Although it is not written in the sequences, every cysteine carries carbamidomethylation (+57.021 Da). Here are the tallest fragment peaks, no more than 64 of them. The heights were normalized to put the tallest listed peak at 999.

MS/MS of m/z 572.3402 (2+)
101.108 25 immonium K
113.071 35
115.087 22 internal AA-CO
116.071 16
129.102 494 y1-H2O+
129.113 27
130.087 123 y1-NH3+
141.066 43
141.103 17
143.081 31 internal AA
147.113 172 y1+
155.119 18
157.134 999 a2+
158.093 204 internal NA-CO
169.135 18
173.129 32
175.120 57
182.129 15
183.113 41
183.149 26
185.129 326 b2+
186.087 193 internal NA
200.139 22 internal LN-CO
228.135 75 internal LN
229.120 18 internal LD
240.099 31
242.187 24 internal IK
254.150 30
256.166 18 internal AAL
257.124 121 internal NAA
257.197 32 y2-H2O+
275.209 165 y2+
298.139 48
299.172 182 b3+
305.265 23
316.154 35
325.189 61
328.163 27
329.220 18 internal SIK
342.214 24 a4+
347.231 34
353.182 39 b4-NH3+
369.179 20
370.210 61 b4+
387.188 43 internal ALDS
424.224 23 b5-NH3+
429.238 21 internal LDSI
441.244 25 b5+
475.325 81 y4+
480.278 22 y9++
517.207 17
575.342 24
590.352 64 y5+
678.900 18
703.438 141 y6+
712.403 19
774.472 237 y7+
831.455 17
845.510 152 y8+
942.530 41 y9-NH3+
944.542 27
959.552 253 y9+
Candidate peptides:
* ALNAALDSIKK: 0.99
Modified residues: none | Molecular formula: C50H90N14O16 | Precursor mass error: -0.1 ppm | Share of listed intensity explained: 85% | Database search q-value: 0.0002 | Protein's organism: Cupriavidus necator | Measured neutral mass: 1142.666 Da

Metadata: The sample was obtained from Cupriavidus necator H16. Experimental condition: strain: Re2058/pCB113 (derived from H16); material: promoter pull-down eluate from crude protein extract; medium: mineral salts medium with canola oil and urea; treatment: promoter DNA pull-down. Digest: trypsin. The mass spectrometer was Q Exactive HF. Fragment peaks have been charge-reduced to 1+ wherever their charge could be determined.